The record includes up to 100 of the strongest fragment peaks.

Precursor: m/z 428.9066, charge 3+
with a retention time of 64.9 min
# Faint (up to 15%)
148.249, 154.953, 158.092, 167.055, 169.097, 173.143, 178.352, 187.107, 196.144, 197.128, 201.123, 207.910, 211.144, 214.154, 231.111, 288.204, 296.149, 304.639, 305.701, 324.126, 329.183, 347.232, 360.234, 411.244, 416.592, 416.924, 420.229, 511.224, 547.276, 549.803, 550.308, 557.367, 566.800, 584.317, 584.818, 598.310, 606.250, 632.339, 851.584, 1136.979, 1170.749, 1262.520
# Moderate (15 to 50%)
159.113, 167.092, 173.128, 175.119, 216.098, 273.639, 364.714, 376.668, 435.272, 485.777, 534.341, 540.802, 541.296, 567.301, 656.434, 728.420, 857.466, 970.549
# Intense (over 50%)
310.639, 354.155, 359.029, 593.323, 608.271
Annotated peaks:
- y1, 175.119
- y2, 288.204
- y3, 435.272
- y4, 534.341
- y5, 728.420
- y5++, 364.714
- y6, 857.466
- y7, 970.549
- y7++, 485.777
- y8++, 549.803
- y9++, 593.323
- b2, 187.107
- y1-NH3, 158.092
- y6-H2O++, 420.229
- y8-H2O++, 540.802
- y8-NH3++, 541.296
- y9-H2O++, 584.317
- b2-H2O, 169.097
- a2, 159.113
- internal SQL, 329.183
Suggested sequence: VSQLEH[Carbamidomethyl]VFIR
ID confidence: fairly confident
Modifications: carbamidomethylation on H6
Precursor mass error: -0.5 ppm
Matched intensity: 39%
Cleavages seen: 9 of 9
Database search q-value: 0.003
Measured neutral mass: 1283.698 Da
Order not fixed by the main ion series: none

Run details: The sample was sourced from Arabidopsis thaliana. The proteins had been digested by trypsin.